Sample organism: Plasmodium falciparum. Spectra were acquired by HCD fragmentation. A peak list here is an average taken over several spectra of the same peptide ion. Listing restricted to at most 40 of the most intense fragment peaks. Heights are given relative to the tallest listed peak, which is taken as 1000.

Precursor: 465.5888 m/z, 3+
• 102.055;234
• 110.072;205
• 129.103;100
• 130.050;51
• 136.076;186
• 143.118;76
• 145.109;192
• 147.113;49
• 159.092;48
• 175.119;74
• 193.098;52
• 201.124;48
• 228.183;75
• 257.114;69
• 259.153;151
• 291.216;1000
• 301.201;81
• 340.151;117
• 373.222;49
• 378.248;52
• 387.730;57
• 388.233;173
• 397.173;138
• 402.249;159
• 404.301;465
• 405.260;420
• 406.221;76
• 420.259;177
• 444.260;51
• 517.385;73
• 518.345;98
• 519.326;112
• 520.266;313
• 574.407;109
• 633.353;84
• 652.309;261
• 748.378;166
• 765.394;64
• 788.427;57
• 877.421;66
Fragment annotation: imm E at 102.06; cleaved tag at 145.11; b1 at 259.15; y1 at 291.22; y2-NH3 at 388.23; y2 at 405.26; b2 at 406.22; y3 at 518.35; b3 at 520.27; b4 at 633.35; b5 at 748.38; b6 at 877.42
Peptide call: [+144.1021]-NFNLDEINK[+144.1021]
Chance of being right: 99%
Other contenders: none close
Modifications: an iTRAQ 4-plex tag on the N-terminus and an iTRAQ 4-plex tag on K9 | Molecular formula: C56[13C]6H99N15[15N]2O19 | Intensity explained: 49%